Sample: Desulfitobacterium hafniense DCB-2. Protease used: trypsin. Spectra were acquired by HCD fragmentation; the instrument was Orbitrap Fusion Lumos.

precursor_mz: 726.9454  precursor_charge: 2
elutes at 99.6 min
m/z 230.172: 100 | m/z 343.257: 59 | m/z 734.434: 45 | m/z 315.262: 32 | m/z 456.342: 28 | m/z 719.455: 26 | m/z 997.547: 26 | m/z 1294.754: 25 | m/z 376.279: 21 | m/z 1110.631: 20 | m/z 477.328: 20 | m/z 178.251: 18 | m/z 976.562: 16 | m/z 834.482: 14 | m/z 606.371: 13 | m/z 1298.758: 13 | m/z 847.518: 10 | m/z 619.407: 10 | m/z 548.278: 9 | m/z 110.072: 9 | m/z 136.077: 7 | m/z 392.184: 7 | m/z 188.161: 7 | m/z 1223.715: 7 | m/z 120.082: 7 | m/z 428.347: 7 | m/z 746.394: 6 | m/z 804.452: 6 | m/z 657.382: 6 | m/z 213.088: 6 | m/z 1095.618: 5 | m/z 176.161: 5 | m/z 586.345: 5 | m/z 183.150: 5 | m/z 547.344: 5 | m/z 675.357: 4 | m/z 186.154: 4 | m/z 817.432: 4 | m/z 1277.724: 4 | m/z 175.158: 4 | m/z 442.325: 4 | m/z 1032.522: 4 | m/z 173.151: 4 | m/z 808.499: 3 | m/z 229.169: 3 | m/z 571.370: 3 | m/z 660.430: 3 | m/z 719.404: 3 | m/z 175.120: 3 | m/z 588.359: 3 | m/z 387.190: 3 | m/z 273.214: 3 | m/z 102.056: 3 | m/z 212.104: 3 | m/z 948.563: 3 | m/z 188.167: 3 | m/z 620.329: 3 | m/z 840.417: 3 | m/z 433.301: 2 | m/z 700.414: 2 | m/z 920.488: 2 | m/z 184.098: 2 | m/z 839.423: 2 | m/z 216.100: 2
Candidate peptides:
  (+229.16)-LIYDLETK(+229.16), almost certain, 99%
Modifications: a TMT 6/10/11-plex tag on the N-terminus and a TMT 6/10/11-plex tag on K8
Chemical formula: C62[13C]8H115N11[15N]2O19
Theoretical neutral mass: 1451.8641 Da
Error: +8.3 ppm
Share of listed intensity explained: 68%
Bond coverage: 7 of 7
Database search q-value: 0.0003
Source protein: Dinitrogenase iron-molybdenum cofactor biosynthesis protein (Dhaf_1982, B8FRA7)
Observed mass: 1451.876 Da
Stretches of unproven order: none
Fragment annotation:
  230.172 whole tag
  343.257 b1
  734.434 b4
  315.262 a1
  456.342 b2
  719.455 y4
  997.547 y6
  376.279 y1
  1110.631 y7
  477.328 y2
  976.562 b6
  834.482 y5
  606.371 y3
  847.518 b5
  619.407 b3
  136.077 immonium Y
  392.184 IYD internal
  428.347 a2
  588.359 y3-H2O
  102.056 immonium E
  948.563 a6